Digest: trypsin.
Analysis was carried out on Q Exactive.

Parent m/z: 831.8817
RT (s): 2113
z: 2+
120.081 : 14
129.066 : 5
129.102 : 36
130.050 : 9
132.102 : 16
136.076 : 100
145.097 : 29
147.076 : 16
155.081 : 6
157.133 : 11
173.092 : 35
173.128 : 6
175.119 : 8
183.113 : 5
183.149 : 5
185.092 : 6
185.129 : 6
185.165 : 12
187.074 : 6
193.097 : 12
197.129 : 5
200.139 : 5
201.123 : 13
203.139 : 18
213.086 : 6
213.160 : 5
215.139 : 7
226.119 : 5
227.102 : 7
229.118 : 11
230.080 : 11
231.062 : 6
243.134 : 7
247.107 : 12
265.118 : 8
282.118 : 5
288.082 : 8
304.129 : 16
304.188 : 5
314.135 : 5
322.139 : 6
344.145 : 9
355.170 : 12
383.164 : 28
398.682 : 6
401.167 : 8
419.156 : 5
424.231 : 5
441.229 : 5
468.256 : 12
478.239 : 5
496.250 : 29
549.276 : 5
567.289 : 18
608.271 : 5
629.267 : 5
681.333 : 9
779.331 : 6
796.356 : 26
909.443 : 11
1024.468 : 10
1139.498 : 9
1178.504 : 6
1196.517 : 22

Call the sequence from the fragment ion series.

The 2+ precursor ion, m/z 831.8817, has neutral mass 1661.749 Da.

Here is the y series, read from the C-terminus and starting from water plus a proton (19.018):
y1 132.102: +113.084 = L/I
y2 203.139: +71.037 = A
y3 304.188: +101.049 = T
MH+ exceeds the last y ion by 1358.57, corresponding to a stretch that the mass alone does not identify

b series (read from the N-terminus; start 1.007, a proton):
b? 383.164: +382.157 = a stretch that the mass alone does not identify
b? 496.250: +113.086 = L/I
b? 567.289: +71.039 = A
b? 681.333: +114.044 = N
b? 796.356: +115.023 = D
b? 909.443: +113.087 = L/I
b? 1024.468: +115.025 = D
b? 1139.498: +115.030 = D
b? 1196.517: +57.019 = G

Between the cleavages of b 1196.517 and y 304.188, by the precursor mass: 163.06 = Y

What the steps support is <gap 382.157>LANDLDDGYTAL; they leave the rest open. L stands for leucine or isoleucine, which have the same mass.

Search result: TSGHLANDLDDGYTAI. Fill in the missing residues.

TSGH weighs 382.160, for the gap of 382.157.
Whole peptide: calculated 1661.753 Da, measured 1661.749.

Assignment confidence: confident, 99%
Ion assignments: 136.076 is imm Y | 173.092 is int. TA | 496.250 is b5 | 145.097 is int. TA-CO | 383.164 is b4 | 796.356 is b8 | 1196.517 is b12 | 203.139 is y2 | 567.289 is b6 | 132.102 is y1 | 304.129 is int. GYT-H2O | 201.123 is int. DL-CO | 247.107 is int. YT-H2O | 468.256 is a5 | 355.170 is a4 | 229.118 is int. DL | 909.443 is b9 | 1024.468 is b10 | 681.333 is b7 | 1139.498 is b11 | 344.145 is int. DLD | 288.082 is int. DDG | 401.167 is int. LDDG | 265.118 is int. YT | 398.682 is b8++ | 779.331 is b8-NH3 | 231.062 is int. DD | 322.139 is int. GYT | 1178.504 is b12-H2O | 155.081 is int. TA-H2O | 185.129 is y2-H2O | 549.276 is b6-H2O | 478.239 is b5-H2O | 282.118 is int. SGH | 304.188 is y3